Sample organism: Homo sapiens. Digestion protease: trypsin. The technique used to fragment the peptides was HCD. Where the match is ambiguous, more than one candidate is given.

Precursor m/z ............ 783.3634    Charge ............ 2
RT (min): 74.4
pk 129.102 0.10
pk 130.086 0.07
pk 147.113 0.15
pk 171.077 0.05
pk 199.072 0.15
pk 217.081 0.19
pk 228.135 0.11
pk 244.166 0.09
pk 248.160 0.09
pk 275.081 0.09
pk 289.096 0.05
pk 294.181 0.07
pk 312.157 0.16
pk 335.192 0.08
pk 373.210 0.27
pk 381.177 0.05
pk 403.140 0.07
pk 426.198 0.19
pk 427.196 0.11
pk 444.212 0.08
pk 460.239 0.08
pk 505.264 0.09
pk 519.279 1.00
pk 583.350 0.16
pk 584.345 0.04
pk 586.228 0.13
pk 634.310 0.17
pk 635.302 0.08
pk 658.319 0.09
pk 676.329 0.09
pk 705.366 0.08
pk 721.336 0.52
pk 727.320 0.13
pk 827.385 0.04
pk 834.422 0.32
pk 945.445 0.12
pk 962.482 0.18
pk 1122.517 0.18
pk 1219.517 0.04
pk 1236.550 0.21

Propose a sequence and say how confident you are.
ESINC(cam)QLSDPSSTK
Probability: 99%

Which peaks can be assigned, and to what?
129.102 y1-H2O, 130.086 y1-NH3, 147.113 y1, 199.072 b2-H2O, 217.081 b2, 228.135 int. IN, 248.160 y2, 275.081 int. NC(cam), 289.096 int. C(cam)Q, 312.157 b3-H2O, 335.192 y3, 403.140 int. NC(cam)Q, 426.198 b4-H2O, 444.212 b4, 519.279 y5, 586.228 b5-H2O, 634.310 y6, 721.336 y7, 827.385 b7-H2O, 834.422 y8, 945.445 y9-NH3, 962.482 y9, 1122.517 y10, 1219.517 y11-NH3, 1236.550 y11

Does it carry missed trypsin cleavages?
Count: 0.

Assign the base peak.
At m/z 519.279: y5, corresponding to the last 5 residues (PSSTK), charge 1+.